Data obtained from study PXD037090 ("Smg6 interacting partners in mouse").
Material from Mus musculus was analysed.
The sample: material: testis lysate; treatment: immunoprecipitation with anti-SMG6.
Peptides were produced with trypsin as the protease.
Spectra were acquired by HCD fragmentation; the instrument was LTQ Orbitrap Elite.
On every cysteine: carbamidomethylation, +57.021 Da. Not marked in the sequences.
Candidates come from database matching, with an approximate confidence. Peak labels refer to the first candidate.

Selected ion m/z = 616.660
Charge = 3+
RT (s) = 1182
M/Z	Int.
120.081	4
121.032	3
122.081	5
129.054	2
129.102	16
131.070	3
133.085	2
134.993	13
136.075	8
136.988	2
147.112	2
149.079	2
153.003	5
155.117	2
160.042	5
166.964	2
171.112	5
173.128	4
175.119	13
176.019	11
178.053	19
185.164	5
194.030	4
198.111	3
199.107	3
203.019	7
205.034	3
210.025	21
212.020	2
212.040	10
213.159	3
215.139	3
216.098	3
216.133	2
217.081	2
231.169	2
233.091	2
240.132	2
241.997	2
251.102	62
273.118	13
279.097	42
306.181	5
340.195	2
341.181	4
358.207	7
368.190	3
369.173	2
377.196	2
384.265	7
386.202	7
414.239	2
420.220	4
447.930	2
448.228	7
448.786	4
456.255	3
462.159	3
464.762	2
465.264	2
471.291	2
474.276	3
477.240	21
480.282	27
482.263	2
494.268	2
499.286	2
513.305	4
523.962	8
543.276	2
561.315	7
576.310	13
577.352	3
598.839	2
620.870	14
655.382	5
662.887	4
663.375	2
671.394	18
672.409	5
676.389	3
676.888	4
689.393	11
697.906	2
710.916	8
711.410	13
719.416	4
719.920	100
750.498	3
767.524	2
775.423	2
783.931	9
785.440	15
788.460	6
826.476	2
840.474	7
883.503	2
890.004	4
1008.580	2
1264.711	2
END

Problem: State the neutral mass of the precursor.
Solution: Evaluating 3 × (m/z − 1.00728) gives 1846.958 Da.

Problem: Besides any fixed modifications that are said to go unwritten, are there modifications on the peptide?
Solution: None.

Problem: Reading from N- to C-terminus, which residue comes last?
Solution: Residue: arginine (R).

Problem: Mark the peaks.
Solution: 136.075 immonium Y; 171.112 PT-CO internal; 175.119 y1; 199.107 PT internal; 216.133 SK internal; 251.102 a2; 279.097 b2; 384.265 y6++; 448.786 y7++; 480.282 y12+++; 513.305 y8++; 523.962 y13+++; 543.276 PTSKE internal; 577.352 y9++; 620.870 y10++; 662.887 y11-NH3++; 671.394 y11++; 710.916 y12-H2O++; 711.410 y12-NH3++; 719.920 y12++; 750.498 y6-NH3; 767.524 y6; 785.440 y13++; 1008.580 y8-NH3

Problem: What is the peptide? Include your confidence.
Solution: DYMPTSKEEPIRLLR
How sure: confident